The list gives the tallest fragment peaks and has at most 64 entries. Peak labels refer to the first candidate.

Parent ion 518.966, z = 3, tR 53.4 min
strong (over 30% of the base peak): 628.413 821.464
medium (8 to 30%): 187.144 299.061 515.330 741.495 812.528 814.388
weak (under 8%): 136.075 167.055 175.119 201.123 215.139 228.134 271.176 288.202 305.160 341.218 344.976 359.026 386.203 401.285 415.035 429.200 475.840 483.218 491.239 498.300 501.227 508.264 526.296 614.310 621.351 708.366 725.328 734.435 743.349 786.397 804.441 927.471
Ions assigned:
mz,ion
175.119,y1
288.202,y2
401.285,y3
515.330,y4
628.413,y5
741.495,y6
812.528,y7
386.203,b4
501.227,b5
614.310,b6
743.349,b7
814.388,b8
927.471,b9
271.176,y2-NH3
498.300,y4-NH3
483.218,b5-H2O
786.397,a8
228.134,internal-IN
341.218,internal-LIN
429.200,internal-AEDL
Possible sequences: {"GKAEDLEALINILR": 0.99}
Mods: none | Bond coverage: 10 of 13 | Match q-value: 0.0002 | Source protein: AMP-dependent synthetase/ligase domain-containing protein (PPAR00522_LOCUS22549, A0A7S0VR33) | Measured neutral mass: 1553.876 Da | Stretches of unproven order: G1-E4

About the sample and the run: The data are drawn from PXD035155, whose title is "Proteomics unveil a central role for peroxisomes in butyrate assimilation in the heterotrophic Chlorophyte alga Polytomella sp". The sample comes from Polytomella sp. SAG 198.80. Enzyme: trypsin. The spectra were recorded on Q Exactive HF.